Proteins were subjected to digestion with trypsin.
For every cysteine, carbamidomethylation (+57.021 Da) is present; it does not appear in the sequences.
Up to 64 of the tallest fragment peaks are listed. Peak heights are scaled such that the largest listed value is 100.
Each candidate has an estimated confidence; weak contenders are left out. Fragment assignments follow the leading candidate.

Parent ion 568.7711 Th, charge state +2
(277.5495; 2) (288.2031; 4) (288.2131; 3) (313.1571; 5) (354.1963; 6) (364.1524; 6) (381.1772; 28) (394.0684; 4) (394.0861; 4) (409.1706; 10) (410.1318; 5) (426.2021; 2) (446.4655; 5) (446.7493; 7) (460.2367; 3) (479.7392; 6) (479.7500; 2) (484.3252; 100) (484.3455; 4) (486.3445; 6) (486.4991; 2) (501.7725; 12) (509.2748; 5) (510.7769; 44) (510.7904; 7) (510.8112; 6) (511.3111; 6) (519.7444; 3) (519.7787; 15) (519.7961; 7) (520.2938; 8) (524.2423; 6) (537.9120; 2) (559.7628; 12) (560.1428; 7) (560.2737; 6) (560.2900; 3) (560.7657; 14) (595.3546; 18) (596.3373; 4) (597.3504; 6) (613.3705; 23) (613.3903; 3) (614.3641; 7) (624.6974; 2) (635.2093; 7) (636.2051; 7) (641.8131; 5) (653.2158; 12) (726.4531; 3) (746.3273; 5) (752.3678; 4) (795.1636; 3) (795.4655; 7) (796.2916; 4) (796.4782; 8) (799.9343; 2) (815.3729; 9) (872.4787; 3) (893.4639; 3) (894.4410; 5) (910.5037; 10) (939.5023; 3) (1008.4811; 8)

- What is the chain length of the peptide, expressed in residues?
  It contains 9 residues.

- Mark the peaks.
  288.2031: y2, 484.3252: y4, 613.3705: y5, 726.4531: y6, 893.4639: y7, 1008.4811: y8, 653.2158: b5, 595.3546: y5-H2O, 596.3373: y5-NH3, 795.4655: y7-H3PO4, 910.5037: y8-H3PO4, 394.0684: b3-NH3, 426.2021: b4-H3PO4, 635.2093: b5-H2O, 519.7787: p-H3PO4++, 559.7628: p-H2O++, 410.1318: int(S[+79.9663]LE)

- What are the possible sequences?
  QDS[+79.9663]LEPVLR
Match probability: 99%
Alternative assignments: none in contention

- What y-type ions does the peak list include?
  y2, y4, y5, y6, y7 and y8.

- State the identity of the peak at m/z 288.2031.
  You are looking at y2 at m/z 288.2031, which corresponds to the last 2 residues (LR), charge 1+.